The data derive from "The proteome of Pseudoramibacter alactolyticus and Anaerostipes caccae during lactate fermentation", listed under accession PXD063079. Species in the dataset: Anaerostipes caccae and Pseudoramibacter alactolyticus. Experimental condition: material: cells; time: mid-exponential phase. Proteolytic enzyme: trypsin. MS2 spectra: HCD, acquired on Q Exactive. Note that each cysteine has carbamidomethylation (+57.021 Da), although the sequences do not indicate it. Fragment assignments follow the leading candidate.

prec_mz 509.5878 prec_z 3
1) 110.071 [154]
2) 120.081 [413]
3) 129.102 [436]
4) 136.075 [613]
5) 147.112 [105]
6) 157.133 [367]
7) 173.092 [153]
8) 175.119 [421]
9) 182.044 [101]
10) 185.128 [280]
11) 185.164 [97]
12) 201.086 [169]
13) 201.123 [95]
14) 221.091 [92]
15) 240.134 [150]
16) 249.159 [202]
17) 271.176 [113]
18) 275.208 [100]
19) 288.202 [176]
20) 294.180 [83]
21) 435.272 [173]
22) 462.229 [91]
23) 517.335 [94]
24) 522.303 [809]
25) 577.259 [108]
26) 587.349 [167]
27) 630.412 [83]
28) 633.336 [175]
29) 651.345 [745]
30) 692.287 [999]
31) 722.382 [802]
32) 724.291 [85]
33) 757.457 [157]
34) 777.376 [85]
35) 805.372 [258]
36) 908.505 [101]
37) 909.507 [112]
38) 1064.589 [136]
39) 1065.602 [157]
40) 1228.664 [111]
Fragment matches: {"175.119": "y1 +R", "288.202": "y2 +I", "435.272": "y3 +F", "522.303": "y4 +S", "651.345": "y5 +E", "722.382": "y6 +A", "462.229": "b4", "577.259": "b5 +D", "692.287": "b6 +D", "805.372": "b7 +I", "271.176": "y2-NH3", "633.336": "y5-H2O", "240.134": "b2-H2O", "777.376": "a7", "157.133": "int(IA-CO)", "173.092": "int(AE-CO)", "185.128": "int(IA)", "201.086": "int(AE)", "120.081": "immonium F"}
Candidate: KEGFDDIAESFIR
How sure: 99%
Alternatives: nothing close
Modified residues: none; Chemical formula: C68H103N17O23; Monoisotopic mass: 1525.7413 Da; Bond coverage: 9 of 12; Species: Pseudoramibacter alactolyticus; Order not shown by the fragments: K1-F4